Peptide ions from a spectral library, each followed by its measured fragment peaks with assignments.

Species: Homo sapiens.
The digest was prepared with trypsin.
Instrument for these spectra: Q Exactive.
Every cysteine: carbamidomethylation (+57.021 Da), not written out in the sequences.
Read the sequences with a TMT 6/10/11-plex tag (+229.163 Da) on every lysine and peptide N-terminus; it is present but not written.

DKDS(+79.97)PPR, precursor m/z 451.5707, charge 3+
[110.071,17]  [112.087,19](immonium R-NH3)  [115.086,13]  [140.081,10]  [158.092,17](y1-NH3)  [175.119,100](y1)  [176.159,15]  [188.160,13]  [212.139,17]  [230.170,70](cleaved tag)
[248.180,18]  [255.144,24](y2-NH3)  [272.171,29](y2)  [273.211,11]  [319.191,17]  [337.733,17]  [345.196,26](b1)  [351.730,13](b2^2)  [352.197,12](y3-NH3)  [360.244,11]
[369.224,72](y3)  [373.251,22]  [376.275,9]  [409.244,66](b3^2)  [418.911,26](parent-H3PO4^3)  [424.914,18]  [429.757,11]  [438.243,16](y4-H3PO4)  [443.754,54](b4-H3PO4^2)  [456.255,37]
[473.292,11](internal-KD)  [548.800,20]  [549.299,29]  [558.305,11]  [558.807,12]  [659.357,16]  [660.354,20]  [729.376,20]  [938.466,10]  [940.464,14]
Est. probability: 0.99

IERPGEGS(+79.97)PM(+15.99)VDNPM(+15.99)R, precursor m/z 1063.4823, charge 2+
[112.086,11](immonium R-NH3)  [158.092,10](y1-NH3)  [175.119,45](y1)  [230.170,51](cleaved tag)  [315.259,11](a1)  [327.177,10]  [338.182,11]  [343.254,15](b1)  [355.208,18](y3-CH4SO)  [452.224,22]
[469.251,100](y4-CH4SO)  [472.296,19](b2)  [533.249,9](y4)  [586.374,27]  [600.403,9](a3)  [611.371,11](b3-NH3)  [628.395,24](b3)  [716.374,11]  [773.396,9]  [835.403,8]
[863.432,45]  [870.490,11]  [879.492,7]  [883.519,14](a6)  [894.491,8](b6-NH3)  [911.508,20](b6)  [927.434,8](b15-H3PO4^2)  [929.488,10]  [941.490,10]  [941.983,18]
[950.495,76]  [959.499,42]  [968.534,8](b7)  [982.491,7]  [991.502,11]  [1020.528,8]  [1037.554,51](b8-H3PO4)  [1272.593,10]  [1431.740,25]  [1449.744,18]
Est. probability: 0.99

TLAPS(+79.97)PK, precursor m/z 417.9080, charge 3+
[110.071,8]  [139.086,7]  [167.081,46]  [173.149,12]  [175.156,7]  [186.153,6]  [230.170,86](cleaved tag)  [237.167,14](y2^2)  [248.181,8]  [265.058,5](internal-PS(+79.97))
[276.689,10]  [280.201,11]  [280.219,16]  [287.191,13]  [293.229,6]  [294.217,17]  [301.206,11]  [303.222,14](a1)  [319.211,8]  [331.217,86](b1)
[336.761,13]  [350.759,6]  [371.272,10]  [376.275,99](y1)  [385.269,23]  [394.276,5]  [400.274,11]  [416.306,27](a2)  [426.290,11](b2-H2O)  [443.319,6]
[444.301,100](b2)  [473.327,61](y2)  [475.815,7]  [484.320,5]  [487.343,14](a3)  [515.338,52](b3)  [540.335,5]  [542.349,6](y3-H3PO4)  [552.333,5]  [570.343,81]
Est. probability: 0.99

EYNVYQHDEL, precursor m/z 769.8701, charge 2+
[110.071,78](immonium H)  [119.048,3]  [136.075,45](immonium Y)  [175.118,5]  [181.107,5]  [182.080,5]  [187.070,5]  [220.118,5]  [221.103,10]  [230.169,25](cleaved tag)
[235.081,3]  [245.076,7](internal-DE)  [247.106,4]  [249.097,9]  [253.092,22](internal-HD)  [278.112,4](internal-YN)  [331.216,5](a1)  [345.196,5]  [359.211,18](b1)  [364.123,16](internal-HDE-H2O)
[376.275,4]  [382.134,6](internal-HDE)  [494.279,4](a2)  [508.259,5]  [513.228,5](y4)  [513.358,5]  [522.273,19](b2)  [608.320,15](a3)  [636.316,100](b3)  [637.306,6]
[707.390,33](a4)  [735.383,54](b4)  [737.365,4]  [765.359,9]  [766.349,6]  [870.454,11](a5)  [898.446,28](b5)  [915.472,9]  [998.509,5](a6)  [1026.503,12](b6)
Est. probability: 0.99